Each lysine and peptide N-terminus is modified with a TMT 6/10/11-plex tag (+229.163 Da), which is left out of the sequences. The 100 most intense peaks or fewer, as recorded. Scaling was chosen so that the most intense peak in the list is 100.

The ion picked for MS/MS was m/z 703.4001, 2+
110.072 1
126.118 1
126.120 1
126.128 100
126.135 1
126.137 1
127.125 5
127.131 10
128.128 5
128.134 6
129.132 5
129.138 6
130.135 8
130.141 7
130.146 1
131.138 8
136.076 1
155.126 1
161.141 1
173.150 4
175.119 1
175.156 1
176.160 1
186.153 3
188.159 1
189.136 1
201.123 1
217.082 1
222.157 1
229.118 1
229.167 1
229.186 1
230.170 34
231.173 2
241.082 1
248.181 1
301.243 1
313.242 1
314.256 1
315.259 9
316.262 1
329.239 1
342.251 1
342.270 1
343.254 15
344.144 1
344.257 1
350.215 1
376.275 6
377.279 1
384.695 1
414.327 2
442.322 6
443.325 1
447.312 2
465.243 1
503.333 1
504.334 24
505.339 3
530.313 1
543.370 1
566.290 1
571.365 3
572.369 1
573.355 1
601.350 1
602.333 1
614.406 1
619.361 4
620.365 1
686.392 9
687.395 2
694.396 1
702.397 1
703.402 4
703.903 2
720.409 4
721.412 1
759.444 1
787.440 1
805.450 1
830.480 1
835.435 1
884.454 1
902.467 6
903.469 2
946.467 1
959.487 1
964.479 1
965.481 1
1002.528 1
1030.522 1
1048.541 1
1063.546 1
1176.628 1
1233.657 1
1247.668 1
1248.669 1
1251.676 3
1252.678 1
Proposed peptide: LVEDTN(+0.98)GAK
Posterior probability: 0.99
Modified residues: deamidation on N6; Calculated monoisotopic mass: 1404.7866 Da; Precursor error: -0.7 ppm; Intensity explained: 90%; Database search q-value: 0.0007
Annotation:
ion	m/z
reporter	126.118
reporter	126.120
reporter	126.128
reporter	126.135
reporter	127.125
reporter	127.131
reporter	128.128
reporter	128.134
reporter	129.132
reporter	129.138
reporter	130.135
reporter	130.141
reporter	130.146
reporter	131.138
int. VE-28	201.123
int. DT	217.082
int. VE	229.118
tag ion	230.170
tag ion M+1	231.173
a1	315.259
a1 M+1	316.262
b1	343.254
int. VED	344.144
b1 M+1	344.257
y1	376.275
y1 M+1	377.279
a2	414.327
b2	442.322
b2 M+1	443.325
y2	447.312
y3	504.334
y3 M+1	505.339
a3	543.370
b3	571.365
b3 M+1	572.369
y4-18	601.350
y4-17	602.333
y4	619.361
y4 M+1	620.365
b4	686.392
b4 M+1	687.395
prec-18^2	694.396
prec^2	703.402
prec^2 M+1	703.903
y5	720.409
y5 M+1	721.412
a5	759.444
b5	787.440
y6	835.435
b6-18	884.454
b6	902.467
b6 M+1	903.469
y7-18	946.467
b7	959.487
y7	964.479
y7 M+1	965.481
a8	1002.528
b8	1030.522
y8	1063.546

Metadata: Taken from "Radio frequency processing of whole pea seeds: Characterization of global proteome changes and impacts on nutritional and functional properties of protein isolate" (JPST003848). The sample was sourced from Lathyrus oleraceus subsp. oleraceus. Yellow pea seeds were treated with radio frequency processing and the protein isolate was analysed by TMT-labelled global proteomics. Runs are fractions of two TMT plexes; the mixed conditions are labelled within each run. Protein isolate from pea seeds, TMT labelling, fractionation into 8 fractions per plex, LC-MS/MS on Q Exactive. Experimental condition: material: seed protein isolate. Digest: trypsin. Fragment spectra were generated by HCD and measured on Q Exactive.